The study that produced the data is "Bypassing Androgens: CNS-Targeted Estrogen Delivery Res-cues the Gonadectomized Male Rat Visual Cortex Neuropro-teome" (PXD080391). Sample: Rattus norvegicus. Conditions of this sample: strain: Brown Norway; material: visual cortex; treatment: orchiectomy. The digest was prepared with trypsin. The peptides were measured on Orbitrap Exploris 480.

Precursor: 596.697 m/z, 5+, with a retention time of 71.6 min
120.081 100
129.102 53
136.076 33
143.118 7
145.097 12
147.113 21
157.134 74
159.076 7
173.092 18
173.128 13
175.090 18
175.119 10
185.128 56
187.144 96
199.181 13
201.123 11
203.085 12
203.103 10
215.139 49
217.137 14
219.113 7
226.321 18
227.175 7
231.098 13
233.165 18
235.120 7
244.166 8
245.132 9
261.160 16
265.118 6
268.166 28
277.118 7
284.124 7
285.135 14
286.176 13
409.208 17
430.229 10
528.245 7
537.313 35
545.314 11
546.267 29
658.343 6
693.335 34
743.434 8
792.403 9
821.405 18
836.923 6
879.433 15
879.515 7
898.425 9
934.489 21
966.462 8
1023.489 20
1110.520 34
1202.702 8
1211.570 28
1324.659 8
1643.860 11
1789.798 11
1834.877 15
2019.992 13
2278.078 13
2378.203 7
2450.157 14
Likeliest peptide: LATLMATEEGKPHFELTSGSSVFHFDK (high)
Monoisotopic mass: 2978.4484 Da | Bond coverage: 17 of 26 | Order not shown by the fragments: L1-A2, L4-M5, A6-T7, G10-K11, P12-E15, F25-D26
Peak labels:
ion	m/z
Imm-F	120.081
y1-18	129.102
internal AT-28	145.097
y1	147.113
a2	157.134
internal AT	173.092
internal MA-28	175.090
b2	185.128
internal TL-28	187.144
internal MA	203.085
internal TE-28	203.103
internal TL	215.139
internal LM-28	217.137
internal TE	231.098
internal PH	235.120
internal LM	245.132
b3-18	268.166
internal FE	277.118
internal HF	285.135
b3	286.176
y3	409.208
y4	546.267
y5	693.335
y6	792.403
y7	879.433
y8	966.462
y9	1023.489
y10	1110.520
y11	1211.570
y12	1324.659
y16	1834.877
y18	2019.992
y20	2278.078
y22	2450.157